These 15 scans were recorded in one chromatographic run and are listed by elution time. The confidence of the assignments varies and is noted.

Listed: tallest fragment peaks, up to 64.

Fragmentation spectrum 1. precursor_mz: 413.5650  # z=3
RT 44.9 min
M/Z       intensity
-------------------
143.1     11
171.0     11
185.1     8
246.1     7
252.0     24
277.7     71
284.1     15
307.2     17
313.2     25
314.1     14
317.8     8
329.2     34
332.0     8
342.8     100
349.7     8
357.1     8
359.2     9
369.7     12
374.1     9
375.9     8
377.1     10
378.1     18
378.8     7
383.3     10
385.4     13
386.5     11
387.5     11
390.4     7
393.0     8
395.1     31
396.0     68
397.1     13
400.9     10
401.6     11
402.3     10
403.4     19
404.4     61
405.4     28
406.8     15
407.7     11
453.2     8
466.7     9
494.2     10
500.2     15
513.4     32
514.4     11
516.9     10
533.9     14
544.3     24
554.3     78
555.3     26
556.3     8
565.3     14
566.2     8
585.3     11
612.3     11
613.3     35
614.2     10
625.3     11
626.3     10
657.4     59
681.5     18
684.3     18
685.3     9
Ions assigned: y5+ at 554.3, y5++ at 277.7, y6+ at 625.3, y6++ at 313.2, y7++ at 369.7, b5+ at 500.2, b6+ at 613.3, b6++ at 307.2, b7+ at 684.3, b7++ at 342.8, y5+ iso1 at 555.3, b6+ iso1 at 614.2, b7+ iso1 at 685.3
Match: DGEVVLAPVNPK isolated at M+1 (60%)
Measured neutral mass: 1237.673 Da (M+1 peak)

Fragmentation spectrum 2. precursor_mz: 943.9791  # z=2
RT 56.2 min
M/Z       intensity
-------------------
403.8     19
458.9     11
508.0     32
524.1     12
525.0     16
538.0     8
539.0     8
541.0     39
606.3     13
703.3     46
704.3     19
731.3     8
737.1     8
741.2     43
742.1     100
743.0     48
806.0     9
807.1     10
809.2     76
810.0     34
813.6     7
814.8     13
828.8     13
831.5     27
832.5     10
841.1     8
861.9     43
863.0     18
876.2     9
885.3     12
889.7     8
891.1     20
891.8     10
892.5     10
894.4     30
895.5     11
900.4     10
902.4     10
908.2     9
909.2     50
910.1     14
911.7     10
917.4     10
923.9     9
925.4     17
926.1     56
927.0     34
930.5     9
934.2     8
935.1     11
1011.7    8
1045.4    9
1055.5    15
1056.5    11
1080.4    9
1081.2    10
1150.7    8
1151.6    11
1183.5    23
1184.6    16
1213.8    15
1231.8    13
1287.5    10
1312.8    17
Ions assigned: y6+ at 606.3, y7+ at 703.3, y8+ at 831.5, y9+ at 930.5, y10+ at 1045.4, y12+ at 1287.5, y17++ at 908.2, b10+ at 1055.5, b11+ at 1183.5, y7+ iso1 at 704.3, y8+ iso1 at 832.5, b10+ iso1 at 1056.5, b11+ iso1 at 1184.6
Match: AEGEVILEDVQPSAVSSR isolated at M+1 (70%)
Measured neutral mass: 1885.944 Da (M+1 peak)

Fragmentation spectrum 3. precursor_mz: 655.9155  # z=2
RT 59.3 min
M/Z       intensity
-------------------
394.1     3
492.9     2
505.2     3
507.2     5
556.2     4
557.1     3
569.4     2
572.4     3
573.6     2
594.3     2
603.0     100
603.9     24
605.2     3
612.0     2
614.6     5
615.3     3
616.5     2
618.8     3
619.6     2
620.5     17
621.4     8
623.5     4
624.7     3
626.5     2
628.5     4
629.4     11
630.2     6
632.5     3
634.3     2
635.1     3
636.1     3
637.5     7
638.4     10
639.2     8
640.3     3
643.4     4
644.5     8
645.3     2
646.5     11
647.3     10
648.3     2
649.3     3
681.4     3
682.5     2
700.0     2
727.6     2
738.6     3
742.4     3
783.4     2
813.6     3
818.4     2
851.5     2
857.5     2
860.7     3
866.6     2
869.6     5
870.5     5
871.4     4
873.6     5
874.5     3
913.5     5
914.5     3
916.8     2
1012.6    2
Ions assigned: y6+ at 572.4, y7+ at 629.4, y11+ at 913.5, y12+ at 1012.6, b8+ at 681.4, b11+ at 866.6, parent-H2O++ at 646.5, y7+ iso1 at 630.2, y11+ iso1 at 914.5
Match: VVVVGGGIGGALLAK isolated at M+1 (60%)
Measured neutral mass: 1309.816 Da (M+1 peak)

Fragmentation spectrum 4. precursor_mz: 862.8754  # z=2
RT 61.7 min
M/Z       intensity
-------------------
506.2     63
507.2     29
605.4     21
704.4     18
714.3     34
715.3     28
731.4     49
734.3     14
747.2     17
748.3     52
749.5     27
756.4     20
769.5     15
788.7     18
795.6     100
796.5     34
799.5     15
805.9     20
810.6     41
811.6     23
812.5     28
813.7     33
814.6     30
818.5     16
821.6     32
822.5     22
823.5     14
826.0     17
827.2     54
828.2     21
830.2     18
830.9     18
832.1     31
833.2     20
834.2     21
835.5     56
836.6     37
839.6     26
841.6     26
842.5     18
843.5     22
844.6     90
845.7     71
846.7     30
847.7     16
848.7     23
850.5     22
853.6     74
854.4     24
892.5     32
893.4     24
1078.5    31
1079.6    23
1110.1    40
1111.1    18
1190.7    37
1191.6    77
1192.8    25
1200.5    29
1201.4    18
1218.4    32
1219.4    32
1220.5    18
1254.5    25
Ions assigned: y4+ at 506.2, y5+ at 605.4, y6+ at 734.3, y7+ at 835.5, y8+ at 892.5, y9+ at 1078.5, b8+ at 832.1, b12+ at 1218.4, b12-H2O+ at 1200.5, parent-H2O++ at 853.6, y4+ iso1 at 507.2, b8+ iso1 at 833.2, y7+ iso1 at 836.6, y9+ iso1 at 1079.6, b12-H2O+ iso1 at 1201.4
Match: GTDDDAAWGTEVPDFK isolated at M+1 (99%)
Formula: C75H106N18O29
Monoisotopic mass: 1722.7373 Da
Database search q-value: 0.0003
Measured neutral mass: 1723.736 Da (M+1 peak)

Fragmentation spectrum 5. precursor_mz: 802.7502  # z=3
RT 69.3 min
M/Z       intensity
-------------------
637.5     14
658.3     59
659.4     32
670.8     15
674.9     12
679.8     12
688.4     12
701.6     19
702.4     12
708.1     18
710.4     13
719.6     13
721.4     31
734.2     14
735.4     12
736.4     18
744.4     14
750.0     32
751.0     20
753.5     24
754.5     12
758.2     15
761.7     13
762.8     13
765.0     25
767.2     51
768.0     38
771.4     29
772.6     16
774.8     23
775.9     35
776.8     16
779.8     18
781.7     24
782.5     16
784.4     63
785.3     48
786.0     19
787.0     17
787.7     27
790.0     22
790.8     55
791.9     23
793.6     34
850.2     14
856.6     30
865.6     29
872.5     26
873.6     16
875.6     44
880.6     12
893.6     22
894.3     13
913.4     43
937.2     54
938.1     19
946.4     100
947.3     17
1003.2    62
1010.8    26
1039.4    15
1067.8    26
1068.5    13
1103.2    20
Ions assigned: y6+ at 658.3, y7+ at 771.4, y8+ at 872.5, y13++ at 721.4, y15++ at 850.2, y16++ at 893.6, y17++ at 937.2, y18++ at 1010.8, y19++ at 1039.4, y20++ at 1067.8, y21++ at 1103.2, b13++ at 637.5, b15++ at 767.2, y6+ iso1 at 659.4, y7+ iso1 at 772.6, y8+ iso1 at 873.6
Match: EAAGGFSSTRPVIEMTIPSVLDK isolated at M+1 (99%)
Formula: C105H173N27O35S
Monoisotopic mass: 2404.2308 Da
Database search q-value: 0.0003
Measured neutral mass: 2405.229 Da (M+1 peak)

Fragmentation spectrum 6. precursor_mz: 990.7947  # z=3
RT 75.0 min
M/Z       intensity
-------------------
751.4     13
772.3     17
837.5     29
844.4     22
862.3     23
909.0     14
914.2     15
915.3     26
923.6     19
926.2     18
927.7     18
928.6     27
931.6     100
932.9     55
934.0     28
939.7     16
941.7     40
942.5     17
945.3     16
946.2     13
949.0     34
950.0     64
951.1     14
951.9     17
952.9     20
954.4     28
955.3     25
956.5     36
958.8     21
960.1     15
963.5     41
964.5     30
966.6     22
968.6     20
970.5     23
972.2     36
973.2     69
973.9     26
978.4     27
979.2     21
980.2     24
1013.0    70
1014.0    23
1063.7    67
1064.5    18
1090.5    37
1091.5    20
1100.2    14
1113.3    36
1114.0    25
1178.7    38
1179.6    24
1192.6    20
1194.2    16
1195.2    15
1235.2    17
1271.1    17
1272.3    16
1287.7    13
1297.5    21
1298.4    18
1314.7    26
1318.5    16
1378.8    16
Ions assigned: y7+ at 862.3, y16++ at 931.6, y17++ at 1013.0, y18++ at 1063.7, y19++ at 1113.3, y20++ at 1178.7, y21++ at 1235.2, b10-H2O+ at 1090.5, b10-H2O+ iso1 at 1091.5
Match: DNLSALMVTYPSTHGVYEEGIDEIC[+57.0215]R isolated at M+1 (85%)
Formula: C127H197N33O45S2
Monoisotopic mass: 2968.3583 Da
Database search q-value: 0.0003
Measured neutral mass: 2969.362 Da (M+1 peak)

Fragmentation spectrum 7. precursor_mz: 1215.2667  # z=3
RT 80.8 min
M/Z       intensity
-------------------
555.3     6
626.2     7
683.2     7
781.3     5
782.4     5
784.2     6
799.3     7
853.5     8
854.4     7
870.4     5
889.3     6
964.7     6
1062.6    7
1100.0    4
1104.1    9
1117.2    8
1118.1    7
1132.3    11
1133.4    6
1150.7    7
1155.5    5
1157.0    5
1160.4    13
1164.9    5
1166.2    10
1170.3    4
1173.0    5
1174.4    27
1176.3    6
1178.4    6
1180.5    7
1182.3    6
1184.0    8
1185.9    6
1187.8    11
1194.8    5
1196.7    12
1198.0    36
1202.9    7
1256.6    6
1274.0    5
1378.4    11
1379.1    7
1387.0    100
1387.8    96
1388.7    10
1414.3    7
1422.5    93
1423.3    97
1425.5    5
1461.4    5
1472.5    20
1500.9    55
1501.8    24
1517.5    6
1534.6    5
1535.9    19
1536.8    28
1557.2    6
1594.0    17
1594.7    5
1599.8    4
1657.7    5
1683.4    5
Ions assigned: y8+ at 889.3, y11+ at 1132.3, y22++ at 1160.4, y26++ at 1387.0, y27++ at 1422.5, y28++ at 1472.5, y29++ at 1500.9, y31++ at 1594.0, b8+ at 799.3, b9+ at 870.4, b31++ at 1599.8, b5-NH3+ at 555.3, b7-NH3+ at 683.2, b8-H2O+ at 781.3, b8-NH3+ at 782.4, b9-NH3+ at 853.5, y11+ iso1 at 1133.4
Match: QSLQDAGVAPEEVNYIN[+0.9840]AHATSTLAGDLAEMNAIK isolated at M+1 (30%); or QSLQDAGVAPEEVNYINAHATSTLAGDLAEMN[+0.9840]AIK isolated at M+1 (30%); or QSLQDAGVAPEEVN[+0.9840]YINAHATSTLAGDLAEMNAIK isolated at M+1 (25%)
Measured neutral mass: 3642.778 Da (M+1 peak)

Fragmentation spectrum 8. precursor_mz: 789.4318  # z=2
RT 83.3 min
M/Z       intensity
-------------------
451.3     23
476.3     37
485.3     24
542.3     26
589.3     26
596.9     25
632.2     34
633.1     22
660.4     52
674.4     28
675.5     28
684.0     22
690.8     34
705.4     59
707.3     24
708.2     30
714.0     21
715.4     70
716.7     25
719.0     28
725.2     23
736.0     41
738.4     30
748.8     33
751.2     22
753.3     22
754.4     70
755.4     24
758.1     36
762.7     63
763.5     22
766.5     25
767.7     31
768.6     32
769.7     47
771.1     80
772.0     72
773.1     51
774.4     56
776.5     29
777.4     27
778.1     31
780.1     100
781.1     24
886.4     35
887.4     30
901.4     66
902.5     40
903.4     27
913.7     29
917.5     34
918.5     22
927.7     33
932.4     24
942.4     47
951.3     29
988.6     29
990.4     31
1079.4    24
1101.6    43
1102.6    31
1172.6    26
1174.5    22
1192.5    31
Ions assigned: y4+ at 476.3, y5+ at 589.3, y6+ at 660.4, y8+ at 886.4, y11++ at 632.2, b8+ at 917.5, b9+ at 988.6, b10+ at 1101.6, b11+ at 1172.6, parent-H2O++ at 780.1, b8+ iso1 at 918.5, b10+ iso1 at 1102.6
Match: LAEYDVLLALAETR isolated at M+1 (99%)
Formula: C71H117N17O23
Monoisotopic mass: 1575.8508 Da
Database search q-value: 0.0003
Measured neutral mass: 1576.849 Da (M+1 peak)

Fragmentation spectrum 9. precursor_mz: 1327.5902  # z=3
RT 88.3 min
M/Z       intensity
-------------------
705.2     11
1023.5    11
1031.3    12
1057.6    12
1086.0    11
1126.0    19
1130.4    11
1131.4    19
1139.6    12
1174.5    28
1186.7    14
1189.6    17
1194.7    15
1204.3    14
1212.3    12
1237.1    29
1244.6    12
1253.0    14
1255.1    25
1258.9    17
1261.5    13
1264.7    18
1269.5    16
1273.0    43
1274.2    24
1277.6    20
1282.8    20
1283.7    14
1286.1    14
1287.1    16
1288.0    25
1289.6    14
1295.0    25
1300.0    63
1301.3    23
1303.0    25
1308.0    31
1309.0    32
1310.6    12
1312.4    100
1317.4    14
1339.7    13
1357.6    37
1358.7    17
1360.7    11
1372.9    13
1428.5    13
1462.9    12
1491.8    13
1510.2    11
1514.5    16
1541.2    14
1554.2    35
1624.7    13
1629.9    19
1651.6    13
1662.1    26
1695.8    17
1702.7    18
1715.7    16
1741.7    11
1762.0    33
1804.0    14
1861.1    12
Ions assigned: y9+ at 1130.4, y12+ at 1357.6, y15+ at 1702.7, y18++ at 1031.3, y21++ at 1174.5, y27++ at 1554.2, y29++ at 1662.1, y31++ at 1762.0, b11+ at 1131.4, b12+ at 1244.6, b21++ at 1139.6, b34++ at 1861.1, b24-H2O++ or y23-H2O++ at 1303.0, y23++ or b24++ at 1312.4, b13-H2O+ or y12-H2O+ at 1339.7, y12+ iso1 at 1358.7
Match: TGSLVSLSEQELIDC[+57.0215]DTADNEGC[+57.0215]QGGLMDNAFEYIK isolated at M+1 (55%); or TGSLVSLSEQELIDC[+57.0215]DTADN[+0.9840]EGC[+57.0215]QGGLMDNAFEYIK (25%); or TGSLVSLSEQELIDC[+57.0215]DTADNEGC[+57.0215]QGGLMDN[+0.9840]AFEYIK (5%)
Measured neutral mass: 3979.749 Da (M+1 peak)

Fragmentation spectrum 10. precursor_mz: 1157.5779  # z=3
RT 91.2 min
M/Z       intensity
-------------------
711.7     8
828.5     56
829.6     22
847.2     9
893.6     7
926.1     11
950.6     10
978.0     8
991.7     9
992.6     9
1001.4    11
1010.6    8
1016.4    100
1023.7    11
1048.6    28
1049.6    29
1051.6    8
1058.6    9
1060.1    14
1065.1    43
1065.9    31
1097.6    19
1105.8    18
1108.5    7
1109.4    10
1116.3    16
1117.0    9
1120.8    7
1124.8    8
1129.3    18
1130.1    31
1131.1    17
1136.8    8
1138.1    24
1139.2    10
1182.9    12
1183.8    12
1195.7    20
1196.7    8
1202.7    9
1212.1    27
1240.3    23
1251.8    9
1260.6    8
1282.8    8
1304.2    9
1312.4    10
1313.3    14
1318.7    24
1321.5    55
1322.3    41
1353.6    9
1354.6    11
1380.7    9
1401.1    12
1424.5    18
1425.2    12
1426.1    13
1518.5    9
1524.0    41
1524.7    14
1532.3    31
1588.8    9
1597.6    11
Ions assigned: y8+ at 828.5, y9+ at 991.7, y10+ at 1048.6, y11+ at 1195.7, y12+ at 1282.8, y13+ at 1353.6, y21++ at 1105.8, y23++ at 1182.9, y24++ at 1260.6, y25++ at 1318.7, y27++ at 1424.5, y30+++ at 1065.1, b18++ at 1001.4, b19++ at 1058.6, b24++ at 1321.5, b19-H2O++ at 1049.6, y8+ iso1 at 829.6, y11+ iso1 at 1196.7
Match: FEFPTPDDRPGPPIISFSDASFGYPGGPILFK isolated at M+2 (90%)
Formula: C166H234N36O46
Monoisotopic mass: 3467.7078 Da
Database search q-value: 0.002
Measured neutral mass: 3469.712 Da (M+2 peak)

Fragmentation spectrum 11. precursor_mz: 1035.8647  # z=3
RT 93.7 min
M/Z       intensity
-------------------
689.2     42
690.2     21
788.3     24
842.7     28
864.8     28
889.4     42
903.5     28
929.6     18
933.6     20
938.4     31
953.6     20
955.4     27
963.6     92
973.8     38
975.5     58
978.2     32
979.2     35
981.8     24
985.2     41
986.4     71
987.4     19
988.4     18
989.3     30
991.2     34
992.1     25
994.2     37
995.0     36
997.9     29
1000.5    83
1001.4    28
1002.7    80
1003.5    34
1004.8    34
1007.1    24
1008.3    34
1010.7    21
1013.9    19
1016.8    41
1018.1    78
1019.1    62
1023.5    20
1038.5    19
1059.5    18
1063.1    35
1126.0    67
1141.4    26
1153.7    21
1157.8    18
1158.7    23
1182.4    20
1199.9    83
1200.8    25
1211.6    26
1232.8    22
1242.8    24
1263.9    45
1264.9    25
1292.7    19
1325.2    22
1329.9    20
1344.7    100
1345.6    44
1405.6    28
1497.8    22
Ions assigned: y6+ at 689.2, y7+ at 788.3, y8+ at 889.4, y11+ at 1158.7, y17++ at 903.5, y19++ at 981.8, b13+ at 1242.8, b20++ at 973.8, b27++ at 1329.9, b10-H2O+ at 953.6, y9+ or b21++ at 1002.7, y13+ or y27++ at 1344.7, y6+ iso1 at 690.2
Match: AFVVPGLTDADGVGYVAQGEGVLTVIENGEK isolated at M+1 (90%)
Formula: C138H218N34O47
Monoisotopic mass: 3103.5714 Da
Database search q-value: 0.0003
Measured neutral mass: 3104.572 Da (M+1 peak)

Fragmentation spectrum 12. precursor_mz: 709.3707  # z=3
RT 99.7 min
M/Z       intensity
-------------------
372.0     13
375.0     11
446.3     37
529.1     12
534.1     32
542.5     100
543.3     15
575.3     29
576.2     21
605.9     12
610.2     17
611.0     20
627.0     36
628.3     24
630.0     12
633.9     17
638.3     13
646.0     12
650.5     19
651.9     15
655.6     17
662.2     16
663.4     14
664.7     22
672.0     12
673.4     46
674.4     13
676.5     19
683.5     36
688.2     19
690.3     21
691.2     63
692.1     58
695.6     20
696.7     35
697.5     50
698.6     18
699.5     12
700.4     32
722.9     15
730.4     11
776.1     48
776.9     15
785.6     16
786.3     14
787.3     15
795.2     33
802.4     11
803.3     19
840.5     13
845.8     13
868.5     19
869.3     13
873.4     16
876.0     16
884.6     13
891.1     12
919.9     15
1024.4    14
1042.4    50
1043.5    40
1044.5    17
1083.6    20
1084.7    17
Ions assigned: y3+ at 375.0, y4+ at 446.3, y5+ at 575.3, y6+ at 688.2, y7+ at 802.4, y8+ at 873.4, y10+ at 1083.6, y10++ at 542.5, y13++ at 722.9, y15++ at 795.2, y16++ at 868.5, b9+ at 1042.4, b11++ at 627.0, b12++ at 662.2, b14++ at 776.1, b15++ at 840.5, b16++ at 876.0, b9+ iso1 at 1043.5, y10+ iso1 at 1084.7
Match: EFLFGSFDVPLANLEASLR isolated at M+1 (99%)
Formula: C99H149N23O29
Monoisotopic mass: 2124.0892 Da
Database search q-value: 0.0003
Measured neutral mass: 2125.090 Da (M+1 peak)

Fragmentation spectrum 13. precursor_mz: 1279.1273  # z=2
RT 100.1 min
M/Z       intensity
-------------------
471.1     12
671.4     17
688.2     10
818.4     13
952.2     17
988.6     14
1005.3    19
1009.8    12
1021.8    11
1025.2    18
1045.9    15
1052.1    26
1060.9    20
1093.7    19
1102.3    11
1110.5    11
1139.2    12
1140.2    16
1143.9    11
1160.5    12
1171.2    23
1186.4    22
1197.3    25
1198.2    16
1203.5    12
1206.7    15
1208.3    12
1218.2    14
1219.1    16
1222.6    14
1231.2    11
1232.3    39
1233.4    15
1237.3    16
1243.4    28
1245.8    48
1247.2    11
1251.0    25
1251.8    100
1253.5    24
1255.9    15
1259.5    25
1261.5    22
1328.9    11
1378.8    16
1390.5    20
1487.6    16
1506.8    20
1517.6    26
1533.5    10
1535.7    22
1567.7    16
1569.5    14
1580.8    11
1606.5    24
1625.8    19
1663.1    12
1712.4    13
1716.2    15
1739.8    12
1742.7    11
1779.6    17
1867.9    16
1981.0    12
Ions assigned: y4+ at 471.1, y6+ at 671.4, y7+ at 818.4, y9+ at 988.6, y11+ at 1232.3, b8+ at 952.2, b14+ at 1625.8, y13-H2O+ at 1487.6, b16-H2O+ at 1867.9, y11+ iso1 at 1233.4
Match: VADQYLDFVC[+57.0215]LEDGLFSLAQPR isolated at M+1 (75%)
Measured neutral mass: 2556.240 Da (M+1 peak)

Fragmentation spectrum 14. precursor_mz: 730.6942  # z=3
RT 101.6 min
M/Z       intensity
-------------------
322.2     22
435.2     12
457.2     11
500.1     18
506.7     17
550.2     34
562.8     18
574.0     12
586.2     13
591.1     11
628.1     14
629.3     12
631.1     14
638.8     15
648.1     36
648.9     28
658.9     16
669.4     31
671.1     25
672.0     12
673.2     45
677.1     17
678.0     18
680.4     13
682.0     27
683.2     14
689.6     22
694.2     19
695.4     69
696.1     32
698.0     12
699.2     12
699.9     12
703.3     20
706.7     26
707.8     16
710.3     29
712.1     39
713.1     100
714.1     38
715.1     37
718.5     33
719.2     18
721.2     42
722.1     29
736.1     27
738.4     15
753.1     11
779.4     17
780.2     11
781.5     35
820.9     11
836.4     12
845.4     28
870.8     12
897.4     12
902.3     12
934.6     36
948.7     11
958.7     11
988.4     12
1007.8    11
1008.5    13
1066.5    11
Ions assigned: y2+ at 322.2, y3+ at 435.2, y4+ at 550.2, y5+ at 736.1, y8++ at 562.8, y13++ at 781.5, y14++ at 845.4, y16++ at 958.7, b5+ at 500.1, b6+ at 628.1, b17++ at 934.6, b18++ at 1007.8, b14-H2O++ at 718.5
Match: DTGLLQSPPGVDC[+57.0215]LWDLFR isolated at M+1 (98%)
Formula: C98H149N25O30S
Monoisotopic mass: 2188.0623 Da
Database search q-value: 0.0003
Measured neutral mass: 2189.061 Da (M+1 peak)

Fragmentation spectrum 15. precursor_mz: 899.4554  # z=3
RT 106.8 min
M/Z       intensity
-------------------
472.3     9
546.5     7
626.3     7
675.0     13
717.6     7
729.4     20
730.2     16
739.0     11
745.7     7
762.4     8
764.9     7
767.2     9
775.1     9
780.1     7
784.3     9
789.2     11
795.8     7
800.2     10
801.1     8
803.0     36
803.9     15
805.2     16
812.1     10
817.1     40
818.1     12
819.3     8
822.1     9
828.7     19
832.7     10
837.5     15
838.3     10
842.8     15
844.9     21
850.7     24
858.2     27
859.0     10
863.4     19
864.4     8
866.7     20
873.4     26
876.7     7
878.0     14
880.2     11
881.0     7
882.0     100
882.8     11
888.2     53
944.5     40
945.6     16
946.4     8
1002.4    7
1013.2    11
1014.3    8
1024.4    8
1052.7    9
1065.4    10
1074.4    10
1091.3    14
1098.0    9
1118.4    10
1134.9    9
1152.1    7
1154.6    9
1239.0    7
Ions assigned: y8+ at 944.5, y9++ at 546.5, y19++ at 1134.9, b14++ at 803.0, b15++ at 876.7, b18++ at 1024.4, b13++ or a7+ at 729.4, y9+ or y18++ at 1091.3, y8+ iso1 at 945.6
Match: LVTLSDQDILEMVFFPVVNEAC[+57.0215]R isolated at M+1 (45%)
Measured neutral mass: 2695.344 Da (M+1 peak)

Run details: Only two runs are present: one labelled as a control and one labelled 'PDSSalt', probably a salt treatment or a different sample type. The sample was digested using trypsin. The technique used to fragment the peptides was CID. Fragment tolerance: 0.5 m/z.